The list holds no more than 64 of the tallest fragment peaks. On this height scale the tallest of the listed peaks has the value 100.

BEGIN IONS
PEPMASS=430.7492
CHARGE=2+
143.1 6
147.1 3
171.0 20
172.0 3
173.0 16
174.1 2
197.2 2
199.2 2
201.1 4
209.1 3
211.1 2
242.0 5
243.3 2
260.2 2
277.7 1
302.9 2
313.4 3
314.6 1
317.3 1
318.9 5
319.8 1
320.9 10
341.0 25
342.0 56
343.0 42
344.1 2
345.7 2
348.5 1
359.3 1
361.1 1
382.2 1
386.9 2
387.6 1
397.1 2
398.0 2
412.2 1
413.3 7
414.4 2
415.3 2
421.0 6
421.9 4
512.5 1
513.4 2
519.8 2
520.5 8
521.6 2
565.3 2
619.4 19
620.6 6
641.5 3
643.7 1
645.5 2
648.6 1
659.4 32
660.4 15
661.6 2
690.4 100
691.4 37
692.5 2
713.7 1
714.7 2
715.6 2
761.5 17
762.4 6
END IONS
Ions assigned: 619.4 y4, 690.4 y5, 761.5 y6, 171.0 b2, 242.0 b3, 143.1 a2, 691.4 y5+i, 762.4 y6+i
Rank 1: VAARC[+57.0215]KR
Assignment confidence: probable, 90%
Also possible: -
Elemental formula: C34H65N15O9S; Cleavages seen: 3 of 6; Precursor neutral mass: 859.484 Da; Order taken from the database: R4-R7

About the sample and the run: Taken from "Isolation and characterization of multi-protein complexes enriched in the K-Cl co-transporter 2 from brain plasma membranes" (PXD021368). The sample was prepared from Mus musculus. Kcc2-containing protein complexes were affinity purified from mouse forebrain plasma membranes and resolved by BN-PAGE into 300, 600 and 800 kDa bands. Bands were analysed by label-free LC-MS/MS against IgG control IPs to find Kcc2-associated proteins. A separate SDS-PAGE band was used to map Kcc2 phosphorylation sites. Sample conditions: material: forebrain plasma membrane. The mass spectrometer used for acquisition was LTQ Orbitrap Velos. Fragment masses are of low resolution, good to about 0.5 m/z.